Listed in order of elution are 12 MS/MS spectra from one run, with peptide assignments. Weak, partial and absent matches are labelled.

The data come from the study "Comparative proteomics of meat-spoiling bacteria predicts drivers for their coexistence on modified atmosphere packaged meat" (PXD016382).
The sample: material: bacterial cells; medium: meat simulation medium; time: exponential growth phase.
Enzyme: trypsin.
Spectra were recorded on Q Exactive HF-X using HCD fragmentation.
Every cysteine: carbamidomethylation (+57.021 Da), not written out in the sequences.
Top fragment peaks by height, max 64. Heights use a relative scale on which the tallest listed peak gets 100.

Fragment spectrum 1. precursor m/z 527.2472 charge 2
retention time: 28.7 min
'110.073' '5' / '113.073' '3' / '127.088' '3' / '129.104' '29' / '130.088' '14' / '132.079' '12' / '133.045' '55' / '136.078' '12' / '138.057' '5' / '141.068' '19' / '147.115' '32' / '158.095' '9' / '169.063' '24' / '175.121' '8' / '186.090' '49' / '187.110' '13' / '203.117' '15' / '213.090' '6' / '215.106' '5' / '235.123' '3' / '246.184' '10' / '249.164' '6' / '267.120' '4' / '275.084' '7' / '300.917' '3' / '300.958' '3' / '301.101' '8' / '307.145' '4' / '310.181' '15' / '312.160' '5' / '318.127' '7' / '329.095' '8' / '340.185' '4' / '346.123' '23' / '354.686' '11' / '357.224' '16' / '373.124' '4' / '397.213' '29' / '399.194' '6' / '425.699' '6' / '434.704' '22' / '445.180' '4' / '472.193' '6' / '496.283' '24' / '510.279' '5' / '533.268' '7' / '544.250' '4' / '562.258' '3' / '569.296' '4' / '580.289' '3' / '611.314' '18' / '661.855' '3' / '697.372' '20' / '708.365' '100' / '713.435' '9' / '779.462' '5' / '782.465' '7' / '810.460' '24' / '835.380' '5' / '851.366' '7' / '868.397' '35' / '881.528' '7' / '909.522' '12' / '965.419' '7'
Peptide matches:
1. ANCPDVSYK | 0.99
Chemical formula: C44H68N12O16S
Explained peaks: y6 at 708.365, imm C(cam) at 133.045, b2 at 186.090, y7 at 868.397, y1 at 147.115, y1-H2O at 129.104, y3 at 397.213, b2-NH3 at 169.063, y4 at 496.283, b3 at 346.123, y7++ at 434.704, y5 at 611.314, y2 at 310.181, y1-NH3 at 130.088, int(VS) at 187.110, imm Y at 136.078, y6++ at 354.686, a2 at 158.095, b3-NH3 at 329.095, y8-NH3 at 965.419, int(NC) at 275.084, y7-NH3 at 851.366, a3 at 318.127, y7-H2O++ at 425.699, int(PD) at 213.090, int(PDVS) at 399.194, int(CPDV) at 472.193, int(PDV) at 312.160, int(DV) at 215.106, int(CPD) at 373.124, int(PDVSY) at 562.258

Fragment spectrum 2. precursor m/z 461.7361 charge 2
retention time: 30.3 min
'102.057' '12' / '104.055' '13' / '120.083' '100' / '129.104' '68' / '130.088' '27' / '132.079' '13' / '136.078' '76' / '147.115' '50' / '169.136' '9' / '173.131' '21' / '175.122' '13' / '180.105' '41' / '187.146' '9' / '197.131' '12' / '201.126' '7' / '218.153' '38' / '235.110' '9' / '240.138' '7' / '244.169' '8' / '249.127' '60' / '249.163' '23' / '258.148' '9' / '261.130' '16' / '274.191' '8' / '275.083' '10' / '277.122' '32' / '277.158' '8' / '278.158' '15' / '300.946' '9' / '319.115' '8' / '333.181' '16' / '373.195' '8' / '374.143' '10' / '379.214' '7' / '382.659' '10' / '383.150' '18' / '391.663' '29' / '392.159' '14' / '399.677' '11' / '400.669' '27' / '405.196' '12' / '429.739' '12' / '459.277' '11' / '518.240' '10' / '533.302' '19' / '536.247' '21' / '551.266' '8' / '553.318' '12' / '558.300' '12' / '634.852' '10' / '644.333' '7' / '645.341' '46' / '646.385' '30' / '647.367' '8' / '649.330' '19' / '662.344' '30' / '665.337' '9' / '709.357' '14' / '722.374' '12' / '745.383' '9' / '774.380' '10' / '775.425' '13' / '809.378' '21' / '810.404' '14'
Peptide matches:
1. LM(ox)ESLDAK | 0.99
Chemical formula: C38H67N9O15S
Explained peaks: y1-H2O at 129.104, y1 at 147.115, y2 at 218.153, y6 at 662.344, y1-NH3 at 130.088, y7 at 809.378, y5 at 533.302, b2 at 261.130, y3 at 333.181, imm M at 104.055, imm E at 102.057, y7++ at 405.196, b2-CH4SO at 197.131, p-CH4SO++ at 429.739, y7-CH4SO at 745.383, y5-H2O++ at 258.148, y7-CH4SO++ at 373.195, y6-H2O at 644.333, y2-NH3 at 201.126

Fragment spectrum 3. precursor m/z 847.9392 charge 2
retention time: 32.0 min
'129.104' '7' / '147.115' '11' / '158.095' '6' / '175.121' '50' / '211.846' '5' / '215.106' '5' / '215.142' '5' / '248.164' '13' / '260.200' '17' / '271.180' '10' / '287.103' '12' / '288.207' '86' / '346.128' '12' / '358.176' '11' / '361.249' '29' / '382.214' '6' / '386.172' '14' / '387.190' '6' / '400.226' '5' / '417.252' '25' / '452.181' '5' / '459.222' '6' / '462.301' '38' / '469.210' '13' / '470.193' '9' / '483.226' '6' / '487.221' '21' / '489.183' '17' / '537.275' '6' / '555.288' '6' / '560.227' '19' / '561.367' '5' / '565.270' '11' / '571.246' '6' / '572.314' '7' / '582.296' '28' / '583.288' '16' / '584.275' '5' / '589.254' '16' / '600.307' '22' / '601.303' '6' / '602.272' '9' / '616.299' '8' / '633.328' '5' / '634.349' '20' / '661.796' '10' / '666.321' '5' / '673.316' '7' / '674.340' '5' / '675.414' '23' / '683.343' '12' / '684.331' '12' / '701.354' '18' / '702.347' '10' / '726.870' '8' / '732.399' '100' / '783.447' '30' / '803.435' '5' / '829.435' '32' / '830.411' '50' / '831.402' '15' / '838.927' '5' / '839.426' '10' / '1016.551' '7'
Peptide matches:
1. LENQGHGNDGTQALIK | 0.90
Chemical formula: C70H115N23O26
Explained peaks: y2 at 260.200, y1 at 147.115, b13++ at 661.796, p-NH3++ at 839.426, y14++ at 726.870, y1-H2O at 129.104, y10 at 1016.551, a2 at 215.142, p-H2O++ at 838.927

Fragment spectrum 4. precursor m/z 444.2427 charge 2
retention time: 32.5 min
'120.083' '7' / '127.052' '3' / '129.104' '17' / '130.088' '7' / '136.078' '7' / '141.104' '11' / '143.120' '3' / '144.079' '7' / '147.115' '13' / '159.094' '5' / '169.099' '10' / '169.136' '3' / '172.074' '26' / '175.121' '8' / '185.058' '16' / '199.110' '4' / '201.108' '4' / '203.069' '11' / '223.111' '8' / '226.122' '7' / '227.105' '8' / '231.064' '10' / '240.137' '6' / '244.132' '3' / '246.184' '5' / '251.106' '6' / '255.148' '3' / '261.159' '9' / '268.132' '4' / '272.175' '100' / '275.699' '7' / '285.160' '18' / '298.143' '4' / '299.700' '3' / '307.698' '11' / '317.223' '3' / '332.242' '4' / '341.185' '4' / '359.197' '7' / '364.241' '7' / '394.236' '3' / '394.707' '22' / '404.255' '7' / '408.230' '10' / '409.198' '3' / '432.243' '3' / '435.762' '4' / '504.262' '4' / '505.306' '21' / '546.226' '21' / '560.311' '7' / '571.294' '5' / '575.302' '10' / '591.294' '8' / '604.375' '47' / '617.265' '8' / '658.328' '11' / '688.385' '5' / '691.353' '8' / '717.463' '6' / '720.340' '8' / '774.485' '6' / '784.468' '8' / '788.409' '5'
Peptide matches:
1. VPMGENLK | 0.90
Chemical formula: C38H66N10O12S
Explained peaks: y7++ at 394.707, y1-H2O at 129.104, y1 at 147.115, y6 at 691.353, y5 at 560.311, y1-NH3 at 130.088, y7 at 788.409, a2 at 169.136
Likely interfering peptide: NGIVTSAVK (2+, m/z 444.77): b2 at 172.074, y2 at 246.184, b3 at 285.160, y3 at 317.223, y4 at 404.255, y5 at 505.306, y6 at 604.375, y7 at 717.463, y8 at 774.485

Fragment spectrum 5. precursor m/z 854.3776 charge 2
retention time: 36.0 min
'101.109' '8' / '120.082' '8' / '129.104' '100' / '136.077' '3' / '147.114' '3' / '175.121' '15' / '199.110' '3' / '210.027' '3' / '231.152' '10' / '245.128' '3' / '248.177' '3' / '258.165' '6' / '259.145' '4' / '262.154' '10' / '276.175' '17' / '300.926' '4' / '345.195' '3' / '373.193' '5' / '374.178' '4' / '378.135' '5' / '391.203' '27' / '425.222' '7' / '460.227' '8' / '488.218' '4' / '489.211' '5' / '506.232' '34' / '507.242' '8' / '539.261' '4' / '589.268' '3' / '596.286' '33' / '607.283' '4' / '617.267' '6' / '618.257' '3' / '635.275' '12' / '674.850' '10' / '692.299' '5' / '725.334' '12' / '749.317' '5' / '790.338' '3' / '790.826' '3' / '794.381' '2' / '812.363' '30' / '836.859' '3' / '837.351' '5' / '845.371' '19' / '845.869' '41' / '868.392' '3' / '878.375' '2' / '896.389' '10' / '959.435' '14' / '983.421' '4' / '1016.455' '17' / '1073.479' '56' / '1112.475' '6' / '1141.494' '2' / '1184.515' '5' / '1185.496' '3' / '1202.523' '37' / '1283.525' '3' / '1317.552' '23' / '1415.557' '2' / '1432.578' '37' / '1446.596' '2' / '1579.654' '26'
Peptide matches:
1. KFDDEGGFSEGNYSR | 0.99
Chemical formula: C73H102N20O28
Explained peaks: y10 at 1073.479, p-NH3++ at 845.869, y13 at 1432.578, y11 at 1202.523, b4 at 506.232, y5 at 596.286, y7 at 812.363, b3 at 391.203, y14 at 1579.654, y12 at 1317.552, p-H2O++ at 845.371, y9 at 1016.455, b2 at 276.175, y1 at 175.121, y8 at 959.435, b5 at 635.275, y6 at 725.334, y2 at 262.154, b8 at 896.389, imm F at 120.082, a1 at 101.109, y3 at 425.222, b10 at 1112.475, b5-H2O at 617.267, b2-H2O at 258.165, b6 at 692.299, y11-H2O at 1184.515, int(FDD) at 378.135, b7 at 749.317, b3-H2O at 373.193, b2-NH3 at 259.145, a5 at 607.283, y4 at 539.261, b3-NH3 at 374.178, b4-H2O at 488.218, b9 at 983.421, y11-NH3 at 1185.496, y2-NH3 at 245.128, a8 at 868.392, b12 at 1283.525, imm Y at 136.077, a2 at 248.177, y13-NH3 at 1415.557, b8-H2O at 878.375, b13 at 1446.596

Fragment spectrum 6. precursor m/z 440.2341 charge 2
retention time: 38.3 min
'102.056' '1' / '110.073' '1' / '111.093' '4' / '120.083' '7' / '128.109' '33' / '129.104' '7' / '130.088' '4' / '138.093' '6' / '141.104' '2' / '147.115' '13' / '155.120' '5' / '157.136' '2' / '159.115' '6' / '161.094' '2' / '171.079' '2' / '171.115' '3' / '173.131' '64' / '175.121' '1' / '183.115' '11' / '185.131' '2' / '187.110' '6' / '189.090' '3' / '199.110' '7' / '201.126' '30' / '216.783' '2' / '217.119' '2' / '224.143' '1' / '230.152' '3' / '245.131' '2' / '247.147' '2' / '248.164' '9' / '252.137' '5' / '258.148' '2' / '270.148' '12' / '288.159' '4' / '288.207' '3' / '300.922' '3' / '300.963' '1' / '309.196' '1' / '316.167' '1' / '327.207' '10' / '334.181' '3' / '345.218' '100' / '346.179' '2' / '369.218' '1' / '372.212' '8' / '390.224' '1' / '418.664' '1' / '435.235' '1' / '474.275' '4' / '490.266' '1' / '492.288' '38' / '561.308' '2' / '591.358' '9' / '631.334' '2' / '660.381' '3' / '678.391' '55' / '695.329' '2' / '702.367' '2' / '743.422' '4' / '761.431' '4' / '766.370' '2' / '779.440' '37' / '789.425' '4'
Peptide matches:
1. IAMEM(ox)LR | 0.60
2. IAM(ox)EMLR | 0.30
Explained peaks for the first candidate: y2 at 288.207, y6 at 766.370, y5-CH4SO at 631.334, y5 at 695.329, a2 at 157.136, b2 at 185.131, y6-CH4SO at 702.367, y1 at 175.121, imm E at 102.056
Likely interfering peptide: VTSVFPTK (2+, m/z 439.76): y1 at 147.115, b2 at 201.126, y2 at 248.164, b3 at 288.159, y3 at 345.218, y4 at 492.288, y5 at 591.358, y6 at 678.391, y7 at 779.440

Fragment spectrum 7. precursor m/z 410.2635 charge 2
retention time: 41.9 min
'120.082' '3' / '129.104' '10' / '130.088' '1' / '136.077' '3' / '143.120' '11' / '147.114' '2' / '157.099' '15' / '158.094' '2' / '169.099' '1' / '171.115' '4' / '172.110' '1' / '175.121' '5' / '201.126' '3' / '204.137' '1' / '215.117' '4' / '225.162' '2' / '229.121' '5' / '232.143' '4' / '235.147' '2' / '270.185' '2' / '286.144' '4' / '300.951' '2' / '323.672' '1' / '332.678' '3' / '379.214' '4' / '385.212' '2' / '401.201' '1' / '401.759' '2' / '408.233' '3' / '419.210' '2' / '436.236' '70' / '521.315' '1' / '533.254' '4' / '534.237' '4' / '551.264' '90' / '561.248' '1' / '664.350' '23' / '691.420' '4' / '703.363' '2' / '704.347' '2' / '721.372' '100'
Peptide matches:
1. KGILGFGK | 0.90
Chemical formula: C39H66N10O9
Explained peaks: y7 at 691.420, imm F at 120.082, y1 at 147.114, y1-NH3 at 130.088, y2 at 204.137, b2-NH3 at 169.099, y5 at 521.315

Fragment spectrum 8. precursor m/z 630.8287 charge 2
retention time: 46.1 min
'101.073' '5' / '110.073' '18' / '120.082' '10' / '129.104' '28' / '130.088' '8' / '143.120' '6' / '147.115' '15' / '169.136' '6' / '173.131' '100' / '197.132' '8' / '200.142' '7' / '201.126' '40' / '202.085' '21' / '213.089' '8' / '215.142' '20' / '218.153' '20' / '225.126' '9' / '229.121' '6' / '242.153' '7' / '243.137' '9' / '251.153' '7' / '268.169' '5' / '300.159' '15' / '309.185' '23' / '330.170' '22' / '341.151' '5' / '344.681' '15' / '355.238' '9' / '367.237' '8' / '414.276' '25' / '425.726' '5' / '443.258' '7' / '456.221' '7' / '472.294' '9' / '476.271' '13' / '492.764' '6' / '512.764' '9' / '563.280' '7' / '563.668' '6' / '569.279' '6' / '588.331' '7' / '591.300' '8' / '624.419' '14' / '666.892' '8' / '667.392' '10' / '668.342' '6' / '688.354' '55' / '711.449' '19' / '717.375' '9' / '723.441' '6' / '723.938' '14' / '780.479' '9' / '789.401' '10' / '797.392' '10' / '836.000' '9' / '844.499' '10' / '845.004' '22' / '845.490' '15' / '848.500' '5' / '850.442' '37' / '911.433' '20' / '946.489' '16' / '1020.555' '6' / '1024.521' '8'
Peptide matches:
1. SNLTQEWLNR | 0.90
Chemical formula: C54H85N17O18
Explained peaks: b2 at 202.085, y7 at 946.489, y5 at 717.375, y4 at 588.331

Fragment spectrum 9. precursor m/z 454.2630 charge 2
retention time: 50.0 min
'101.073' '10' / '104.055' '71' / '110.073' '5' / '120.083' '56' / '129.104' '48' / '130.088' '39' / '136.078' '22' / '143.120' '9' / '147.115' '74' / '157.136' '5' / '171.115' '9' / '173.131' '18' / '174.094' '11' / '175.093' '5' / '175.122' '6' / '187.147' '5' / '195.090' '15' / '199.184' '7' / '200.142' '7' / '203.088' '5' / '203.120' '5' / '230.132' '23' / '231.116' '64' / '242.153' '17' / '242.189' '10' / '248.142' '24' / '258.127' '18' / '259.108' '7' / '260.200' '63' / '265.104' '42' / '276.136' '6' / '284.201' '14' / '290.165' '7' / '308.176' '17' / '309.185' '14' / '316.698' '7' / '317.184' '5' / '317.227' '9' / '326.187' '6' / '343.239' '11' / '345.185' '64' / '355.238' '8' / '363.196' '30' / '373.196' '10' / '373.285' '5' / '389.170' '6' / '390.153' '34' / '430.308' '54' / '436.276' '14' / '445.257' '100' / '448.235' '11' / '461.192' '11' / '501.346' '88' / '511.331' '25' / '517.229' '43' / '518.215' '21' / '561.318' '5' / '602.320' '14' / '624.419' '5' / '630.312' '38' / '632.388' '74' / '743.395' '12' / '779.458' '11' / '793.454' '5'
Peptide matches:
1. QFMAGILK | 0.99
Chemical formula: C42H70N10O10S
Explained peaks: p-H2O++ at 445.257, y5 at 501.346, y1 at 147.115, y6 at 632.388, imm M at 104.055, y2 at 260.200, imm F at 120.083, y4 at 430.308, y1-H2O at 129.104, b5-H2O at 517.229, y1-NH3 at 130.088, b6-H2O at 630.312, b3-NH3 at 390.153, a2 at 248.142, b5-NH3 at 518.215, b2-H2O at 258.127, int(AGI) at 242.153, int(GIL) at 284.201, b7-H2O at 743.395, y7 at 779.458, b4-NH3 at 461.192, y2-H2O at 242.189, int(MAGI) at 373.196, a1 at 101.073, int(GI) at 171.115, int(GI-CO) at 143.120, int(AGIL) at 355.238, b2-NH3 at 259.108, y6++ at 316.698, b2 at 276.136, b3-H2O at 389.170, y3 at 373.285, int(MA-CO) at 175.093, int(MA) at 203.088

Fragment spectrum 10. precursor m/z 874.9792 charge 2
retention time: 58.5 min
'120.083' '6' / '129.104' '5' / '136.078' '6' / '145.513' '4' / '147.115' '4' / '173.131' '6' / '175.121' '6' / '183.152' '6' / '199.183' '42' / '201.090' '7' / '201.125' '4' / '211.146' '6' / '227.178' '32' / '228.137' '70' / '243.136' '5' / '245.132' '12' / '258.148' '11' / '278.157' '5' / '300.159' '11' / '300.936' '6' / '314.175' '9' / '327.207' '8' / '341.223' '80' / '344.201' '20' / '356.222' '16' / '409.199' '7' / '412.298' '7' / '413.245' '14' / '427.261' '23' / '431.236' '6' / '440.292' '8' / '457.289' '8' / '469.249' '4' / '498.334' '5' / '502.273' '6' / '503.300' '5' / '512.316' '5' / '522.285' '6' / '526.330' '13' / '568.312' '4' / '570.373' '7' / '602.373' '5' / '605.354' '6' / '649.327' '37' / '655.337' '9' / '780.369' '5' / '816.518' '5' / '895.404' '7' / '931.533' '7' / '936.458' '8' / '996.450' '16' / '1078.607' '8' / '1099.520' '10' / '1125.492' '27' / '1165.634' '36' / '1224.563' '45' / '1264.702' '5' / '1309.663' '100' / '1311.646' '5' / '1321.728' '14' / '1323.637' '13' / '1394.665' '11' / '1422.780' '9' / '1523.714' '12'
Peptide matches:
1. INLVPLYSEDMVTVR | 0.99
Chemical formula: C78H129N19O24S
Explained peaks: y11 at 1309.663, b3 at 341.223, b2 at 228.137, y9 at 1099.520, y11++ at 655.337, b4 at 440.292, y8 at 936.458, int(NLV) at 327.207, a4 at 412.298, imm Y at 136.078, y5 at 605.354, int(MVTV) at 431.236, y1 at 175.121
Likely interfering peptide: LIEAVVETDEELMMK (2+, m/z 875.45): y1 at 147.115, b2 at 227.178, y2 at 278.157, b3 at 356.222, y3 at 409.199, b4 at 427.261, y4 at 522.285, b5 at 526.330, y6 at 780.369, y7 at 895.404, y8 at 996.450, y9 at 1125.492, y10 at 1224.563, y11 at 1323.637, y12 at 1394.665, y13 at 1523.714

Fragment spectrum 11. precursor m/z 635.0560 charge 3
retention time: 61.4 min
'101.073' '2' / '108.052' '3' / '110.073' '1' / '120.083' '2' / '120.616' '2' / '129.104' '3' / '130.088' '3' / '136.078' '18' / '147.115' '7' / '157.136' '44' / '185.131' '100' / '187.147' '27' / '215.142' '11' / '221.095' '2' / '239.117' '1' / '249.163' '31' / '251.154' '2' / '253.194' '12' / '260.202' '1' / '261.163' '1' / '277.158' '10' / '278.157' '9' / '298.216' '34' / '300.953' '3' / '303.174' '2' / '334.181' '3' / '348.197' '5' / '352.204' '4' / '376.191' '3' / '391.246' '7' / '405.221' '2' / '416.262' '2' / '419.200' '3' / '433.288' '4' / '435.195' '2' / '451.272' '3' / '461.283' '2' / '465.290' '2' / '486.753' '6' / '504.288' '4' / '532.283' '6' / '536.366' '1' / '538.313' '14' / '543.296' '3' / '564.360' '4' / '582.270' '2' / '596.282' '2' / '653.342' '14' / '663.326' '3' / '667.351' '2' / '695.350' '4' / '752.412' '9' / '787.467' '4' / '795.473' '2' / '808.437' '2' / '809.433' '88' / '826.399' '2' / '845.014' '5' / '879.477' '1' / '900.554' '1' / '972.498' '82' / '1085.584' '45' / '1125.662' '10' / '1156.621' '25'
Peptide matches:
1. TLVLTHLPQIGDLELLK | 0.90
Chemical formula: C88H151N21O25
Explained peaks: y3++ at 187.147, b2 at 215.142, y10 at 1125.662, y1 at 147.115, y15++ at 845.014, y7 at 787.467, y1-H2O at 129.104, y1-NH3 at 130.088, y14++ at 795.473, imm Q at 101.073, imm H at 110.073, y2 at 260.202, y8 at 900.554
Likely interfering peptide: IALYGVDFLMK (2+, m/z 635.36): b2 at 185.131, y2 at 278.157, b3 at 298.216, b4 at 461.283, y4 at 538.313, y5 at 653.342, y6 at 752.412, y7 at 809.433, b8 at 879.477, y8 at 972.498, y9 at 1085.584, y10 at 1156.621

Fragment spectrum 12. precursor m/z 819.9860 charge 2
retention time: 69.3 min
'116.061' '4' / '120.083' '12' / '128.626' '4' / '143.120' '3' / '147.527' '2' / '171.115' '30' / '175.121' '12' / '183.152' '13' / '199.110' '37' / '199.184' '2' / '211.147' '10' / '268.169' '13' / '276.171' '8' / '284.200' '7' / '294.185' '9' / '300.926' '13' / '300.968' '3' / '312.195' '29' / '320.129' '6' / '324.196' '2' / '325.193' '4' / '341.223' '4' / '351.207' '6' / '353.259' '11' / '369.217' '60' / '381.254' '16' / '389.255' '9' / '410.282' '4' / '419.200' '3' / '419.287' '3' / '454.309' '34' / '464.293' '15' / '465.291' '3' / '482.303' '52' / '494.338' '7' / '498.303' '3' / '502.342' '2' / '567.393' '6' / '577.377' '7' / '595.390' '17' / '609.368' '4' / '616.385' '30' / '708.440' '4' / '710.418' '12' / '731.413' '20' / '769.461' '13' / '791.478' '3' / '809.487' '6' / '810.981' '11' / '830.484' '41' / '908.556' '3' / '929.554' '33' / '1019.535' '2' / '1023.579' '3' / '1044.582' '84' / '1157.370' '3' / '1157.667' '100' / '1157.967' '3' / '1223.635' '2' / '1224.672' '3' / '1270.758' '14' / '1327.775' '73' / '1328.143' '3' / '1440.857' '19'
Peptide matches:
1. TPIGIIDVVDNIITR | 0.99
Chemical formula: C73H127N19O23
Explained peaks: y10 at 1157.667, y9 at 1044.582, y12 at 1327.775, b4 at 369.217, b5 at 482.303, y7 at 830.484, b2 at 199.110, a5 at 454.309, y8 at 929.554, y5 at 616.385, a2 at 171.115, b3 at 312.195, y6 at 731.413, y13 at 1440.857, b6 at 595.390, int(PIGI) at 381.254, b5-H2O at 464.293, y11 at 1270.758, int(PIG) at 268.169, y14++ at 769.461, int(PI-CO) at 183.152, b7 at 710.418, y1 at 175.121, p-H2O++ at 810.981, int(PI) at 211.147, y3 at 389.255, b3-H2O at 294.185, y2 at 276.171, a3 at 284.200, b6-H2O at 577.377, int(PIGII) at 494.338, b4-H2O at 351.207, a6 at 567.393, b8 at 809.487, int(PIGIID) at 609.368, a4 at 341.223, b10 at 1023.579, b8-H2O at 791.478, b9 at 908.556, y4 at 502.342